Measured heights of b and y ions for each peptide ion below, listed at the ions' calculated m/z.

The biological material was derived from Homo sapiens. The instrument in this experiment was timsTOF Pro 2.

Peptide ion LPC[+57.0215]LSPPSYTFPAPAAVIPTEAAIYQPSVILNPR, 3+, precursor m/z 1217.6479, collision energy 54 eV
m/z 272.172, rel 52, ann y2
m/z 371.175, rel 35, ann b3
m/z 386.215, rel 31, ann y3
m/z 484.259, rel 57, ann b4
m/z 499.299, rel 82, ann y4
m/z 571.291, rel 32, ann b5
m/z 612.383, rel 64, ann y5
m/z 711.451, rel 48, ann y6
m/z 798.483, rel 27, ann y7
m/z 852.428, rel 6, ann b8
m/z 884.983, rel 37, ann y16 2+
m/z 895.536, rel 100, ann y8
m/z 991.060, rel 67, ann y18 2+
m/z 1023.595, rel 81, ann y9
m/z 1116.539, rel 29, ann b10
m/z 1186.658, rel 92, ann y10
m/z 1263.608, rel 53, ann b11
m/z 1299.742, rel 20, ann y11
m/z 1360.661, rel 31, ann b12
m/z 1370.779, rel 28, ann y12
m/z 1431.698, rel 24, ann b13
m/z 1441.816, rel 8, ann y13

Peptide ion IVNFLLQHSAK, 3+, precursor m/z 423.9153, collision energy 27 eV
m/z 327.203, rel 43, ann b3
m/z 398.737, rel 92, ann y7 2+
m/z 442.241, rel 42, ann y4
m/z 472.272, rel 97, ann y8 2+
m/z 529.293, rel 56, ann y9 2+
m/z 570.299, rel 100, ann y5
m/z 683.383, rel 79, ann y6
m/z 796.468, rel 89, ann y7
m/z 943.536, rel 51, ann y8
m/z 1057.579, rel 63, ann y9

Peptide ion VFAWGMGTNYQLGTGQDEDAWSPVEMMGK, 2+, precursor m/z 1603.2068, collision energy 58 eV
m/z 504.261, rel 45, ann b4
m/z 595.258, rel 66, ann y5
m/z 692.323, rel 54, ann b6
m/z 791.379, rel 71, ann y7
m/z 850.392, rel 63, ann b8
m/z 878.411, rel 18, ann y8
m/z 964.435, rel 46, ann b9
m/z 1064.490, rel 69, ann y9
m/z 1135.527, rel 56, ann y10
m/z 1368.641, rel 100, ann b12
m/z 1379.597, rel 23, ann y12
m/z 1526.710, rel 37, ann b14
m/z 1679.704, rel 21, ann y15

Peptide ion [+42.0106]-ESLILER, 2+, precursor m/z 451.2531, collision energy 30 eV
m/z 259.092, rel 64, ann b2
m/z 304.162, rel 80, ann y2
m/z 372.177, rel 88, ann b3
m/z 417.246, rel 100, ann y3
m/z 530.330, rel 69, ann y4
m/z 643.414, rel 71, ann y5

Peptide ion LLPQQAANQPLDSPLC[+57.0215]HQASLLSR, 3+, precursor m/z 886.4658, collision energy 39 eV
m/z 646.388, rel 93, ann y6
m/z 651.382, rel 35, ann b6
m/z 684.856, rel 100, ann y12 2+
m/z 722.420, rel 97, ann b7
m/z 774.447, rel 47, ann y7
m/z 847.438, rel 52, ann y15 2+
m/z 911.467, rel 80, ann y16 2+
m/z 1004.007, rel 90, ann y18 2+
m/z 1039.526, rel 68, ann y19 2+
m/z 1103.555, rel 74, ann y20 2+
m/z 1167.585, rel 57, ann y21 2+
m/z 1216.111, rel 77, ann y22 2+
m/z 1368.705, rel 73, ann y12

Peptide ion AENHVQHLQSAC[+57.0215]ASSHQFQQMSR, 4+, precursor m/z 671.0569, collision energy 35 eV
m/z 262.151, rel 50, ann y2
m/z 393.191, rel 59, ann y3
m/z 408.691, rel 24, ann b7 2+
m/z 452.189, rel 100, ann b4
m/z 521.250, rel 49, ann y4
m/z 529.262, rel 74, ann b9 2+
m/z 531.251, rel 66, ann y8 2+
m/z 551.257, rel 49, ann b5
m/z 572.778, rel 75, ann b10 2+
m/z 574.767, rel 82, ann y9 2+
m/z 608.297, rel 70, ann b11 2+
m/z 649.309, rel 31, ann y5
m/z 679.316, rel 51, ann b6
m/z 688.312, rel 84, ann b12 2+
m/z 733.817, rel 72, ann y12 2+
m/z 767.347, rel 7, ann b14 2+
m/z 769.335, rel 47, ann y13 2+
m/z 796.377, rel 48, ann y6
m/z 812.851, rel 67, ann y14 2+
m/z 816.375, rel 51, ann b7
m/z 876.881, rel 62, ann y15 2+
m/z 924.436, rel 66, ann y7
m/z 929.459, rel 44, ann b8
m/z 933.423, rel 67, ann y16 2+
m/z 1001.952, rel 44, ann y17 2+
m/z 1061.495, rel 25, ann y8
m/z 1235.559, rel 36, ann y10
m/z 1620.718, rel 7, ann b15